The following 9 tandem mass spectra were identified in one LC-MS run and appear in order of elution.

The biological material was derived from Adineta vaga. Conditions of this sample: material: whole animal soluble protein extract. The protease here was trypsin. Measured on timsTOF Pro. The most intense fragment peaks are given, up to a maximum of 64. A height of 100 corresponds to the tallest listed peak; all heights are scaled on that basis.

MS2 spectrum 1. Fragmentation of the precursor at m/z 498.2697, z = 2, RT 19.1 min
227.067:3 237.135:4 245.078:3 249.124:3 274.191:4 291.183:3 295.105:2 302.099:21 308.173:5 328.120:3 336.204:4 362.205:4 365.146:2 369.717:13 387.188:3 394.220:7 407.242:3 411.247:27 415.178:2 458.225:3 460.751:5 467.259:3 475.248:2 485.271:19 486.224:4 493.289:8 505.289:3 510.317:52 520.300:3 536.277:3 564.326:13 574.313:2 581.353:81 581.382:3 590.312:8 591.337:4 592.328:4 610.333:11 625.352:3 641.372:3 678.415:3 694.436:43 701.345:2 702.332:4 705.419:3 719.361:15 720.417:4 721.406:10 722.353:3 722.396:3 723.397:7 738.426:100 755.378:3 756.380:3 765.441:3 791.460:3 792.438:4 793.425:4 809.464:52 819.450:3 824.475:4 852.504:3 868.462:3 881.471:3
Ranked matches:
1. GEDLAVHVR 99%
Molecular formula: C42H70N14O14
Backbone bonds with an ion: 6 of 8
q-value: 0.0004
Fragment annotation: 227.07 (internal-ED-H2O), 237.14 (internal-VH), 245.08 (internal-ED), 274.19 (y2), 291.18 (y5^2), 302.10 (b3), 308.17 (internal-AVH), 336.20 (internal-VHV), 387.19 (a4), 394.22 (y3-NH3), 407.24 (internal-AVHV), 411.25 (y3), 415.18 (b4), 458.23 (a5), 460.75 (y8-H2O^2), 486.22 (b5), 493.29 (y4-NH3), 510.32 (y4), 564.33 (y5-NH3), 581.35 (y5), 694.44 (y6), 722.35 (b7), 791.46 (y7-H2O), 792.44 (y7-NH3), 809.46 (y7)

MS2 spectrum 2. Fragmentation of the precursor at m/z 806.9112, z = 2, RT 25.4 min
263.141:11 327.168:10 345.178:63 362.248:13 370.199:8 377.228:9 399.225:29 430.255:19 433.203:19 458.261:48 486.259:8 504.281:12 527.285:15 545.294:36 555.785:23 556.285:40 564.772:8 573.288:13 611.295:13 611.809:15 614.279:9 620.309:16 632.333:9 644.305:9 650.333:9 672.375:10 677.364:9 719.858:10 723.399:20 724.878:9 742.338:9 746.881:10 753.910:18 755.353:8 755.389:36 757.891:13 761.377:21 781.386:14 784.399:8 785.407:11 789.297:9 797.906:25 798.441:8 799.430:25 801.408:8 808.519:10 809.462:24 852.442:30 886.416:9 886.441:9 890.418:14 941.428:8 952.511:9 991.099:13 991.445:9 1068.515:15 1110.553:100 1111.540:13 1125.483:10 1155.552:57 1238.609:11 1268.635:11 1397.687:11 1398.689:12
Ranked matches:
1. SKELSSEEYQATLK 99%
Molecular formula: C69H113N17O27
Backbone bonds with an ion: 7 of 13
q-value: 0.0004
Fragment annotation: 327.17 (b3-H2O), 345.18 (b3), 458.26 (b4), 527.29 (b5-H2O), 545.29 (b5), 632.33 (b6), 723.40 (y6), 761.38 (b7), 797.91 (parent-H2O^2), 852.44 (y7), 890.42 (b8), 1068.52 (y9), 1155.55 (y10), 1268.64 (y11), 1397.69 (y12), 1398.69 (y12 isotope)

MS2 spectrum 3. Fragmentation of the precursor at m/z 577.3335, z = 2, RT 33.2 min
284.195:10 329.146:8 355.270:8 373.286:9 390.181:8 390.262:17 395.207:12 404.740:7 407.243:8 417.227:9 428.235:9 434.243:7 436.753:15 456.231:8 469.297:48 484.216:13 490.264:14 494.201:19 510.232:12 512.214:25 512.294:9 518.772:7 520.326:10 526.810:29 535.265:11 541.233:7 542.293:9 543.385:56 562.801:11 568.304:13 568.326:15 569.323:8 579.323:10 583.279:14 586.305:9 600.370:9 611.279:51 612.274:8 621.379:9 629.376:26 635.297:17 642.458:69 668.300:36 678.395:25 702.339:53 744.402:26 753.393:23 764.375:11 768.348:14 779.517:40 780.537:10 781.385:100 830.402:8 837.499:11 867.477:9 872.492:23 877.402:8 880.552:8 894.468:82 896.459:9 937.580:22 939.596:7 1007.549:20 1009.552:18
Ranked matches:
1. TDGTHVGLLIK 99%
Molecular formula: C51H88N14O16
Backbone bonds with an ion: 10 of 10
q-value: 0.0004
Fragment annotation: 284.20 (internal-GLL), 355.27 (y3-H2O), 373.29 (y3), 390.26 (y7^2), 395.21 (internal-GTHV), 407.24 (internal-HVGL), 469.30 (y9^2), 484.22 (a5), 494.20 (b5-H2O), 512.21 (b5), 526.81 (y10^2), 543.39 (y5), 568.33 (parent-H2O^2), 611.28 (b6), 642.46 (y6), 668.30 (b7), 753.39 (a8), 779.52 (y7), 781.39 (b8), 880.55 (y8), 894.47 (b9), 937.58 (y9), 1007.55 (b10)

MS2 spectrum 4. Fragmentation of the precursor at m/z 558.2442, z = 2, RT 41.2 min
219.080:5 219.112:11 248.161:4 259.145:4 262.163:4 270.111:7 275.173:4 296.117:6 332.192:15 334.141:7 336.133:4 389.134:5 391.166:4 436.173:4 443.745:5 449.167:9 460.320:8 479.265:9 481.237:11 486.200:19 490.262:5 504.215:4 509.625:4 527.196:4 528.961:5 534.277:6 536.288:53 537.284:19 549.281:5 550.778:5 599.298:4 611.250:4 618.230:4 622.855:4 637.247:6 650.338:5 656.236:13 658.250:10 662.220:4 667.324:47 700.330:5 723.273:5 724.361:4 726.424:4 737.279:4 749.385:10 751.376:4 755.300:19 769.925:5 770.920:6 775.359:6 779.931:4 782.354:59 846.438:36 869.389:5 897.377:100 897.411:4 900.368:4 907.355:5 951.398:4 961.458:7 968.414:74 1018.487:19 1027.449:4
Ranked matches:
1. FADDMGFGGAK 99%
Molecular formula: C49H70N12O16S
Backbone bonds with an ion: 8 of 10
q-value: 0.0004
Fragment annotation: 219.11 (b2), 275.17 (y3), 332.19 (y4), 334.14 (b3), 449.17 (b4), 479.27 (y5), 536.29 (y6), 667.32 (y7), 782.35 (y8), 897.38 (y9), 951.40 (y10-NH3), 968.41 (y10)

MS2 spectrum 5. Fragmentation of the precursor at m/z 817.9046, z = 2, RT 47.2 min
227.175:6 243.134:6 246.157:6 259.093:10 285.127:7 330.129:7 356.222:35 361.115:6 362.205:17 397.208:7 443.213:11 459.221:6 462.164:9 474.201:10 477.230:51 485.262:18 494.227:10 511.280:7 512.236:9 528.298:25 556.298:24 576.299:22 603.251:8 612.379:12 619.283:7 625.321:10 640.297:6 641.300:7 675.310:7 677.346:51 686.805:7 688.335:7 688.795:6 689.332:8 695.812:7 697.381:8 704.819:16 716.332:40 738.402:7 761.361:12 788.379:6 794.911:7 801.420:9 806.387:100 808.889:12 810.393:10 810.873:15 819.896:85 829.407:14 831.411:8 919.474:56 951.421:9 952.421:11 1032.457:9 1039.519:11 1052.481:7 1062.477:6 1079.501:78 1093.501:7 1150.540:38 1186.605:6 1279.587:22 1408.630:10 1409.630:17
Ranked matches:
1. LLEEAC[Carbamidomethyl]IETVDSQK 99%
Molecular formula: C68H115N17O27S
Backbone bonds with an ion: 11 of 13
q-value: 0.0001
Fragment annotation: 227.18 (b2), 243.13 (internal-LE), 259.09 (internal-EE), 330.13 (internal-EEA), 356.22 (b3), 361.12 (internal-EAC[Carbamidomethyl]), 362.21 (y3), 443.21 (internal-LEEA), 459.22 (y4-H2O), 474.20 (internal-EAC[Carbamidomethyl]I), 477.23 (y4), 485.26 (b4), 556.30 (b5), 576.30 (y5), 640.30 (y11^2), 677.35 (y6), 688.34 (a6), 695.81 (y12-H2O^2), 704.82 (y12^2), 716.33 (b6), 761.36 (y13^2), 788.38 (y7-H2O), 801.42 (a7), 806.39 (y7), 808.89 (parent-H2O^2), 829.41 (b7), 919.47 (y8), 1062.48 (y9-NH3), 1079.50 (y9), 1150.54 (y10), 1279.59 (y11), 1408.63 (y12), 1409.63 (y12 isotope)

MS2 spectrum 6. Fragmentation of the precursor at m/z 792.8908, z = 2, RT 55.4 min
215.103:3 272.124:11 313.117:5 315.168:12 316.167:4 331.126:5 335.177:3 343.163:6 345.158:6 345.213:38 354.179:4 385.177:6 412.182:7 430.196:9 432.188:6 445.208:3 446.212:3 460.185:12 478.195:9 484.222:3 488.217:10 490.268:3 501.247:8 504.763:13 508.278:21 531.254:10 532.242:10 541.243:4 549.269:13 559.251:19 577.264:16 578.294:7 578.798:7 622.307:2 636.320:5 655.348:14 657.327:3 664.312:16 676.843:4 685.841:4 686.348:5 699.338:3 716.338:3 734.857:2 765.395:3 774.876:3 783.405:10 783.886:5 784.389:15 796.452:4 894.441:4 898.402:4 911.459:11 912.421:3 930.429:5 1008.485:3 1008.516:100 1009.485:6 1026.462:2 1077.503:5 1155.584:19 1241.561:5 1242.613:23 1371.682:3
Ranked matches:
1. VDGASFPQQFYPTK 99%
Molecular formula: C74H105N17O22
Backbone bonds with an ion: 10 of 13
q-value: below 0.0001
Fragment annotation: 215.10 (b2), 272.12 (b3), 315.17 (a4), 331.13 (internal-DGAS), 343.16 (b4), 345.21 (y3), 354.18 (internal-PQQ), 412.18 (b5-H2O), 430.20 (b5), 490.27 (y4-H2O), 501.25 (internal-FPQQ), 504.76 (y8^2), 508.28 (y4), 549.27 (a6), 559.25 (b6-H2O), 577.26 (b6), 578.29 (y9^2), 578.80 (y9^2 isotope), 655.35 (y5), 657.33 (y11^2), 664.31 (internal-PQQFY), 676.84 (y12-H2O^2), 685.84 (y12^2), 686.35 (y12^2 isotope), 765.40 (y6-H2O), 783.41 (y6), 783.89 (parent-H2O^2), 784.39 (parent-NH3^2), 894.44 (y7-NH3), 911.46 (y7), 912.42 (b9-H2O), 930.43 (b9), 1008.52 (y8), 1077.50 (b10), 1155.58 (y9), 1242.61 (y10)

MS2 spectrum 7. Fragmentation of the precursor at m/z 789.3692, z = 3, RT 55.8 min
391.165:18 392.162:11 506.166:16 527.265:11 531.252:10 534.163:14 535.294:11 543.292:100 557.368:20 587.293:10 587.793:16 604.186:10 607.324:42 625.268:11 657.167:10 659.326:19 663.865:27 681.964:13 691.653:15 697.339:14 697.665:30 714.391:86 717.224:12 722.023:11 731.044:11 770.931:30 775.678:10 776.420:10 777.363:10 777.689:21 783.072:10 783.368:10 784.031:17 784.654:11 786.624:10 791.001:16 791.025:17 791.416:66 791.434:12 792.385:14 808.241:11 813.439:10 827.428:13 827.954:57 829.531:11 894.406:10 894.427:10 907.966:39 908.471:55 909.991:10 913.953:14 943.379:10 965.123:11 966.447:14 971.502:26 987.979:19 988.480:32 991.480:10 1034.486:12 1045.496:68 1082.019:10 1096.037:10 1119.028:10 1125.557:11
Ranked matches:
1. EFDC[Carbamidomethyl]C[Carbamidomethyl]NLTLQPC[Carbamidomethyl]RDPVITK 99%
Molecular formula: C99H160N28O33S3
Backbone bonds with an ion: 11 of 18
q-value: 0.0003
Fragment annotation: 534.16 (b4-H2O), 543.29 (y9^2), 557.37 (y5), 607.32 (y10^2), 663.87 (y11^2), 714.39 (y12^2), 770.93 (y13^2), 783.37 (parent-H2O^3), 808.24 (b6-H2O), 827.95 (y14^2), 907.97 (y15^2), 908.47 (y15^2 isotope), 971.50 (y8-NH3), 987.98 (y16^2), 988.48 (y16^2 isotope), 1045.50 (y17^2), 1119.03 (y18^2)

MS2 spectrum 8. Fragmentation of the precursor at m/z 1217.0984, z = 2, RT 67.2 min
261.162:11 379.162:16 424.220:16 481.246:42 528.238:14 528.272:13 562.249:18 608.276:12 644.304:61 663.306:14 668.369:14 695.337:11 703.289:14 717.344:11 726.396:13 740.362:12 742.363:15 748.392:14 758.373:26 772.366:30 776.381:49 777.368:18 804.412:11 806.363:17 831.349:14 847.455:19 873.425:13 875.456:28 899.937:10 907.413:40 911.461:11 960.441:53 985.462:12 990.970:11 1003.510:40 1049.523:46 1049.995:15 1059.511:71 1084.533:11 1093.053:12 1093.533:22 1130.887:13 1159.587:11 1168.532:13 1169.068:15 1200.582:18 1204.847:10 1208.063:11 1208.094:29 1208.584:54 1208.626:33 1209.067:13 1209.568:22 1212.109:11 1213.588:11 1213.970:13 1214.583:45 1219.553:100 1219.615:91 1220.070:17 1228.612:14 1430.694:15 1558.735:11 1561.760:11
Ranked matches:
1. IFSPETISQGNTVVSTQYGYNK 90%
Molecular formula: C108H165N27O37
Backbone bonds with an ion: 10 of 21
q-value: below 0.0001
Fragment annotation: 261.16 (b2), 424.22 (y3), 481.25 (y4), 644.30 (y5), 772.37 (y6), 847.46 (a8), 873.43 (y7), 875.46 (b8), 960.44 (y8), 1003.51 (b9), 1059.51 (y9), 1208.09 (parent-H2O^2), 1208.58 (parent-NH3^2), 1430.69 (y13), 1558.74 (y14)

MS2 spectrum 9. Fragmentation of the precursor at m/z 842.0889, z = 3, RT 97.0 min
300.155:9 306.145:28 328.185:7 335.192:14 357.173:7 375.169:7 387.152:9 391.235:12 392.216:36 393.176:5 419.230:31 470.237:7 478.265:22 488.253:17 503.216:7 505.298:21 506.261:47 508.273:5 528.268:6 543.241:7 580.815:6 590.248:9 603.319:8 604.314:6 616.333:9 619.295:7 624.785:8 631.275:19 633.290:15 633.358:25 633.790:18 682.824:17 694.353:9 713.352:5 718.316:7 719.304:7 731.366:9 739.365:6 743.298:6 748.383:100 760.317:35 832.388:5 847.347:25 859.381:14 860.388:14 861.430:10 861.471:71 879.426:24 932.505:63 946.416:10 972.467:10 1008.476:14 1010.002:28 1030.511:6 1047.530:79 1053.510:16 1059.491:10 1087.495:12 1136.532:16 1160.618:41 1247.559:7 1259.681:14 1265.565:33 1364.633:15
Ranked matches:
1. TGFLSPFEEQEVLDALDQLGSTK 99%
Molecular formula: C112H174N26O40
Backbone bonds with an ion: 17 of 22
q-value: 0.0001
Fragment annotation: 300.16 (internal-LDA), 306.15 (b3), 328.19 (internal-VLD), 335.19 (y3), 387.15 (internal-EEQ), 391.24 (a4), 392.22 (y4), 419.23 (b4), 478.27 (a5), 488.25 (b5-H2O), 503.22 (internal-PFEE), 505.30 (y5), 506.26 (b5), 580.82 (y11^2), 603.32 (b6), 616.33 (y6-NH3), 631.28 (internal-PFEEQ), 633.36 (y6), 731.37 (y7-NH3), 748.38 (y7), 760.32 (internal-PFEEQE), 861.47 (y8), 879.43 (b8), 932.51 (y9), 1008.48 (b9), 1010.00 (y18^2), 1030.51 (y10-NH3), 1047.53 (y10), 1053.51 (y19^2), 1136.53 (b10), 1160.62 (y11), 1247.56 (b11-H2O), 1259.68 (y12), 1265.57 (b11), 1364.63 (b12)